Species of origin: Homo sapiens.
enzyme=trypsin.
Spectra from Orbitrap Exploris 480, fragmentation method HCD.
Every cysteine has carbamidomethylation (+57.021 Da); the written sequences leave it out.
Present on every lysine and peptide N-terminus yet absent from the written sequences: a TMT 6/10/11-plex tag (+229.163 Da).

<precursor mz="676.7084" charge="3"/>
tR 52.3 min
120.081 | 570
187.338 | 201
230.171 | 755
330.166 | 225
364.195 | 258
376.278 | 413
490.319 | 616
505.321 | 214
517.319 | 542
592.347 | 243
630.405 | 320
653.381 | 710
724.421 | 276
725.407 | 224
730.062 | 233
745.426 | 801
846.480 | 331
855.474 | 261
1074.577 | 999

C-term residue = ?
Lysine, symbol K.

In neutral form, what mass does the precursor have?
A neutral mass of 2027.103 Da follows from (m/z − 1.00728) × 3.

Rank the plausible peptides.
  SSILDTLDVMAYNK [99%]

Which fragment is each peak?
376.278 -> y1 +K, 490.319 -> y2 +N, 653.381 -> y3 +Y, 724.421 -> y4 +A, 855.474 -> y5 +M, 517.319 -> b3 +SSI, 630.405 -> b4 +L, 745.426 -> b5 +D, 846.480 -> b6 +T, 1074.577 -> b8 +LD, 330.166 -> internal LDT, 230.171 -> intact tag

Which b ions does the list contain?
b3, b4, b5, b6 and b8.